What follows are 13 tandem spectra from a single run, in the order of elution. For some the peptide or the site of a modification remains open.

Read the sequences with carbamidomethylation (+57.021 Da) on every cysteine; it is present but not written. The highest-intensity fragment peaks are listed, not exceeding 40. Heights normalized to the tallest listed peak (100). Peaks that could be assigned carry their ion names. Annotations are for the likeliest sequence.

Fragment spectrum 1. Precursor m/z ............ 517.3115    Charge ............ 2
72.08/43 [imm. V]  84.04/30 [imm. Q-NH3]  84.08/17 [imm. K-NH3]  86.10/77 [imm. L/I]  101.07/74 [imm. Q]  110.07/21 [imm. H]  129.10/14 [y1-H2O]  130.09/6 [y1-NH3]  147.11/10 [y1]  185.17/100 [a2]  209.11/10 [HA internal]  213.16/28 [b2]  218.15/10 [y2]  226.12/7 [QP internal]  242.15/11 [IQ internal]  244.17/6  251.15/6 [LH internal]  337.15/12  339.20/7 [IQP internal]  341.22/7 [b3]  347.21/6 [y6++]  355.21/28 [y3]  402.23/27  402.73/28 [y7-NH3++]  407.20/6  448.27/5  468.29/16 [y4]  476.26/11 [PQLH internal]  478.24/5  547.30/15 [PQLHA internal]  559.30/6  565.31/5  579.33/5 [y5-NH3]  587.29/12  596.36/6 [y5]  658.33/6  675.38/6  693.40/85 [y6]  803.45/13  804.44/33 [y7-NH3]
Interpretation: VIQPQLHAK
ID confidence: almost certain, 99%
Other contenders: n/a
Theoretical neutral mass: 1032.6080 Da
Share of listed intensity explained: 87%
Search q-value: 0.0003
Species: Trichuris suis

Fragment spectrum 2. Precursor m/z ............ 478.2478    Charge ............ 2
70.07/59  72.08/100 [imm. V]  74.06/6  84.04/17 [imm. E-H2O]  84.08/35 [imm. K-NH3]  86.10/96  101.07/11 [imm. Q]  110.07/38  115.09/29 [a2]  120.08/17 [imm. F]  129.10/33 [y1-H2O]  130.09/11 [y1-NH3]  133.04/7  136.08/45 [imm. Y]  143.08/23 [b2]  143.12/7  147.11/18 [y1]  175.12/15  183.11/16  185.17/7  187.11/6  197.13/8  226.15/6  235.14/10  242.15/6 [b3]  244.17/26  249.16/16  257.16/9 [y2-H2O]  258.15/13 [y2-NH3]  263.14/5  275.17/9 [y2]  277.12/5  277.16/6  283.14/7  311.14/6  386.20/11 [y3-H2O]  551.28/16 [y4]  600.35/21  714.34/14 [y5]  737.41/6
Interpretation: AAVYFEQK
ID confidence: almost certain, 99%
Other contenders: n/a
Theoretical neutral mass: 954.4811 Da
Share of listed intensity explained: 52%
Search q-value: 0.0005

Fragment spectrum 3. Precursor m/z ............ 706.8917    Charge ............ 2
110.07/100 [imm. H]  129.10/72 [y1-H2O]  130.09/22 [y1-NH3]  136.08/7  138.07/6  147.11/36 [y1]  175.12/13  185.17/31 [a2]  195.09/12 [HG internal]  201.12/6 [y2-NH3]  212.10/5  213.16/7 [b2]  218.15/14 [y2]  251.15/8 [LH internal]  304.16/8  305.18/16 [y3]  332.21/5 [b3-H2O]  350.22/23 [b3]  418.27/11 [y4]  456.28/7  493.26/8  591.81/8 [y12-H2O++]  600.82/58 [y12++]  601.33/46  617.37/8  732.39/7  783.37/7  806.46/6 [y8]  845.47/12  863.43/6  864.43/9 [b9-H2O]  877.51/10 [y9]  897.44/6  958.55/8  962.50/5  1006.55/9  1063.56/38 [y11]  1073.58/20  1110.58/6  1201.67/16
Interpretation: VLHGEASSTILSAK
ID confidence: almost certain, 99%
Other contenders: n/a
Theoretical neutral mass: 1411.7671 Da
Share of listed intensity explained: 70%
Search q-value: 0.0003
Species: Trichuris suis

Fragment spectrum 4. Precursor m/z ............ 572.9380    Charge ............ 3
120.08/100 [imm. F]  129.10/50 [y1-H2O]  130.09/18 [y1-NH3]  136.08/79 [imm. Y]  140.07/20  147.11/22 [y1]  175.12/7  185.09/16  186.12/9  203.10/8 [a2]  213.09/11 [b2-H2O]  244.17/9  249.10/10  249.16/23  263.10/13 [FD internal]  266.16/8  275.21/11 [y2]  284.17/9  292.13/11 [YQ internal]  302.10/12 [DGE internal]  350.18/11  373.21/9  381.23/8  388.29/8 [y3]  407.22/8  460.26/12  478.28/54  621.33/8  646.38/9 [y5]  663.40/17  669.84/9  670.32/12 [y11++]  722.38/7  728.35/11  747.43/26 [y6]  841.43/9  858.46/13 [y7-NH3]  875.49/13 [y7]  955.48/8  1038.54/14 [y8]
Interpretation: ETFDGEYQTEELKK
ID confidence: almost certain, 99%
Other contenders: n/a
Theoretical neutral mass: 1715.7890 Da
Share of listed intensity explained: 60%
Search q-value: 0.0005
Species: Trichuris suis
Probably co-isolated: YLQHWINVGKPPHK, 3+, precursor 572.98. Ions: y2 284.17 | y3 381.23 | y4 478.28 | y6 663.40 | b5 728.35 | b6 841.43 | b7 955.48

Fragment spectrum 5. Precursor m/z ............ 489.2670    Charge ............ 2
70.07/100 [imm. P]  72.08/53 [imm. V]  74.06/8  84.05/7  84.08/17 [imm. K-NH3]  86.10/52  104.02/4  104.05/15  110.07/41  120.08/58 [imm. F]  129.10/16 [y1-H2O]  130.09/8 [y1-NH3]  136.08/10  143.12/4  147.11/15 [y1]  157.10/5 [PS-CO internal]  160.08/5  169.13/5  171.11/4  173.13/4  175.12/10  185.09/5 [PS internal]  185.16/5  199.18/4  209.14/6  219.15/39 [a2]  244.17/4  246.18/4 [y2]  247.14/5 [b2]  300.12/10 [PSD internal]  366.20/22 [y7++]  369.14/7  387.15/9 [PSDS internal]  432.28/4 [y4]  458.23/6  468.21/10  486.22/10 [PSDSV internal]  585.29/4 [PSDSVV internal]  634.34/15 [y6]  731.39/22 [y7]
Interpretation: VFPSDSVVK
ID confidence: almost certain, 99%
Other contenders: n/a
Theoretical neutral mass: 976.5229 Da
Share of listed intensity explained: 66%
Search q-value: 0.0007

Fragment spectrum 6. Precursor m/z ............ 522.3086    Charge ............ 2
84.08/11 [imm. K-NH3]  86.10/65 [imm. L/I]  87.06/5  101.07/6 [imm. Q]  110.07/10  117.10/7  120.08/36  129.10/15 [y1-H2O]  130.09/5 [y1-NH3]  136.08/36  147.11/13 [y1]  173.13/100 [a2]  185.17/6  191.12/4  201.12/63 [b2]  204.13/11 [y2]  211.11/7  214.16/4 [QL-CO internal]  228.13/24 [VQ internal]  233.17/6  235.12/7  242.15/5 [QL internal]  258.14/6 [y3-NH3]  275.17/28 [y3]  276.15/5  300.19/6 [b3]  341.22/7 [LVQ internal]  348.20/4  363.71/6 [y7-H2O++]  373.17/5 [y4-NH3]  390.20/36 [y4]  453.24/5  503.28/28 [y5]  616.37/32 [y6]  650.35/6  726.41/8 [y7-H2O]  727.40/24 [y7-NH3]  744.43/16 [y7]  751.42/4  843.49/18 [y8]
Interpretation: SLVQLIDAGK
ID confidence: almost certain, 99%
Other contenders: n/a
Theoretical neutral mass: 1042.6023 Da
Share of listed intensity explained: 78%
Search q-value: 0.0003
Species: Trichuris suis

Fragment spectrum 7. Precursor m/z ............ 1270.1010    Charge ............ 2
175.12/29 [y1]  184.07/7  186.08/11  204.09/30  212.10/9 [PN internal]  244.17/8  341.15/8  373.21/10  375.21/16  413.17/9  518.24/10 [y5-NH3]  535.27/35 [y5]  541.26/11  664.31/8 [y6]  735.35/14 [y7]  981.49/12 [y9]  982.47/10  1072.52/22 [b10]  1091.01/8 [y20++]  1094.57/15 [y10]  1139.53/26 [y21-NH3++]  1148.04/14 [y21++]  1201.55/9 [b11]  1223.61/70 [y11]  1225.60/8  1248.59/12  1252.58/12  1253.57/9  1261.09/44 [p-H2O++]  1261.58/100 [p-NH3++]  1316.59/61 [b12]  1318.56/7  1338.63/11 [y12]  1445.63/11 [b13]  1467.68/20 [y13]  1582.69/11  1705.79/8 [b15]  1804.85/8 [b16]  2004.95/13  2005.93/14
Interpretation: FPNGVQASRDEDELFVAETGMAR
ID confidence: almost certain, 99%
Other contenders: n/a
Theoretical neutral mass: 2538.1809 Da
Share of listed intensity explained: 73%
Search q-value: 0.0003
Species: Trichuris suis

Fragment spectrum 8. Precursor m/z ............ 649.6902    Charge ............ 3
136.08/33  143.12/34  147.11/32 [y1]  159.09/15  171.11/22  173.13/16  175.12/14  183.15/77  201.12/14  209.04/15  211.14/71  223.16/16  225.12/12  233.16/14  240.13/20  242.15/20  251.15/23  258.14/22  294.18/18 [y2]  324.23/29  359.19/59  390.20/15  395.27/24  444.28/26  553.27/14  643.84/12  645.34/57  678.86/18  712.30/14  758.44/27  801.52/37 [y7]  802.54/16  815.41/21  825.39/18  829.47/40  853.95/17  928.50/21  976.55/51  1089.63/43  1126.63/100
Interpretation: SPHLCATELHPILAIFK
ID confidence: about even, 60%
Other contenders: n/a

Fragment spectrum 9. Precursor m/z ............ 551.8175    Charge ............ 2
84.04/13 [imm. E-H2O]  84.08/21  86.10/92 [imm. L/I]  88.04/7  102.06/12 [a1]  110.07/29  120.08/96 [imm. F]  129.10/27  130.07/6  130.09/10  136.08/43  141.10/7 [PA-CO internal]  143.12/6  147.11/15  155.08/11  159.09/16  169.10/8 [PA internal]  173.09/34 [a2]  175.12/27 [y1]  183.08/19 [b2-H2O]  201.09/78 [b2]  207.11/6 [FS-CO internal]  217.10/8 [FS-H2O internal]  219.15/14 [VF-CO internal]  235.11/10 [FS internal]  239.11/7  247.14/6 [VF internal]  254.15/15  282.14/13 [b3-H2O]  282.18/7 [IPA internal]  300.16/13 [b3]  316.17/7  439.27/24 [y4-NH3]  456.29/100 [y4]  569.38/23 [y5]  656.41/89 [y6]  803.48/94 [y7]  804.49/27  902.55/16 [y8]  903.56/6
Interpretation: EAVFSIPALR
ID confidence: almost certain, 99%
Other contenders: n/a
Theoretical neutral mass: 1101.6182 Da
Share of listed intensity explained: 76%
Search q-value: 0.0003

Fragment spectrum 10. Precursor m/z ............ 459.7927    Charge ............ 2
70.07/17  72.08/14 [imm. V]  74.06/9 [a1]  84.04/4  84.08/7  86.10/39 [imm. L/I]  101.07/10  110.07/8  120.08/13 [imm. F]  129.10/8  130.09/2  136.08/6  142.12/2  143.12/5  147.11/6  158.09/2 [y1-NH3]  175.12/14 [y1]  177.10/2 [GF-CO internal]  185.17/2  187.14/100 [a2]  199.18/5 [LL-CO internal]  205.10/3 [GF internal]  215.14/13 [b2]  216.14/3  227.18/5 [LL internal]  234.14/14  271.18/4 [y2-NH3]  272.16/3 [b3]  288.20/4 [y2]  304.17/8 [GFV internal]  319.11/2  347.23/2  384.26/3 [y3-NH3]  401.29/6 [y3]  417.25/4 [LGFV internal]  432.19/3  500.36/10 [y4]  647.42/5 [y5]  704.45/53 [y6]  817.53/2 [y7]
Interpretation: TLGFVLLR
ID confidence: almost certain, 99%
Other contenders: n/a
Theoretical neutral mass: 917.5698 Da
Share of listed intensity explained: 76%
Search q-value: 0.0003
Species: Trichuris suis

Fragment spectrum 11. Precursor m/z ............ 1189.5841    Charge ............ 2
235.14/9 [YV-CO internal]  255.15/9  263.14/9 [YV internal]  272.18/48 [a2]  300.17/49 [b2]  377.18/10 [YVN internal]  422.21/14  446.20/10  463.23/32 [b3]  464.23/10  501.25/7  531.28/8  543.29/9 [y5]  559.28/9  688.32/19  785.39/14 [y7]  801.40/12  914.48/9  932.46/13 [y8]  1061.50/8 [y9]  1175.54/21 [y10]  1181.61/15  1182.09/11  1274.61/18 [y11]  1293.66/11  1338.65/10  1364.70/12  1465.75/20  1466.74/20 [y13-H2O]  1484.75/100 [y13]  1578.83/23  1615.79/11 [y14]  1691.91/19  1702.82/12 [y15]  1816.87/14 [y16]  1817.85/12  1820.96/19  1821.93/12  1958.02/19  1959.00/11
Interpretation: WIYVNSMPIVNEFNQSTAHK
ID confidence: almost certain, 99%
Other contenders: n/a
Theoretical neutral mass: 2377.1525 Da
Share of listed intensity explained: 57%
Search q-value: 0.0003
Species: Trichuris suis
Probably co-isolated: NGLHHEILTANFLAQTEALMR, 2+, precursor 1190.11. Ions: b4 422.21 | b5 559.28 | b6 688.32 | b7 801.40 | b8 914.48 | y11 1293.66 | y12 1364.70 | y13 1465.75 | y14 1578.83 | y15 1691.91 | y16 1820.96 | y17 1958.02

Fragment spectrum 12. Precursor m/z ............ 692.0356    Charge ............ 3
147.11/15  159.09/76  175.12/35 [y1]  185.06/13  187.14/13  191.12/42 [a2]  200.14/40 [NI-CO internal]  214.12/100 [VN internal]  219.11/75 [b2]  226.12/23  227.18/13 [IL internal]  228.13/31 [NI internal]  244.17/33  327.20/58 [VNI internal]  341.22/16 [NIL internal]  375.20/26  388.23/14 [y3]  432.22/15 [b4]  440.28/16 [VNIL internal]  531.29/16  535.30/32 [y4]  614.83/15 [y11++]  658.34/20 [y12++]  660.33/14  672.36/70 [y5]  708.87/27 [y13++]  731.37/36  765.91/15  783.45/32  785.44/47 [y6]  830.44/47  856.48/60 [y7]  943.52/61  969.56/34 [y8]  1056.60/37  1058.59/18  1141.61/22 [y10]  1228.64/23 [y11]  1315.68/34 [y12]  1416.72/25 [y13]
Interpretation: FAVNILTSSGDIALHFNVR
ID confidence: highly likely, 90%
Other contenders: n/a
Theoretical neutral mass: 2073.1007 Da
Share of listed intensity explained: 64%
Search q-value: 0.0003
Species: Trichuris suis

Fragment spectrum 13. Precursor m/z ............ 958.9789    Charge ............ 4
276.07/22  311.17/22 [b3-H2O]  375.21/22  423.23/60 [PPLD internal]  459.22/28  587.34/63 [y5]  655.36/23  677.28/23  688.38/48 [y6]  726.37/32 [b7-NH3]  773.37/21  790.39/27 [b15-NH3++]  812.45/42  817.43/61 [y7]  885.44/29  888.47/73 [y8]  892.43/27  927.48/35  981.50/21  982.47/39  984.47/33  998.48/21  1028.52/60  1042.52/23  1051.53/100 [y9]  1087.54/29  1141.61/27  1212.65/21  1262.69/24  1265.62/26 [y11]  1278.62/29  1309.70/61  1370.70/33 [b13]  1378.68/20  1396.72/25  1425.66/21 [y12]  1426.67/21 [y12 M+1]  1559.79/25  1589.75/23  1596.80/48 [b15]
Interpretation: NTIETALAEALKDPEPPLDLLYCDVYAETPMAIR
ID confidence: highly likely, 90%
Other contenders: n/a
Theoretical neutral mass: 3831.8951 Da
Share of listed intensity explained: 46%
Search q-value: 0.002
Species: Trichuris suis

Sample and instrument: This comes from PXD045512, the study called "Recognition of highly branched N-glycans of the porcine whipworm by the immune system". Biological source: Trichuris suis. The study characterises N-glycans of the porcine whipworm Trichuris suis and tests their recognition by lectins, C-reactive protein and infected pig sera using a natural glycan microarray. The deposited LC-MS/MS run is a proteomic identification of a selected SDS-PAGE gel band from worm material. Proteins were subjected to digestion with trypsin. Analysis was carried out on Q Exactive.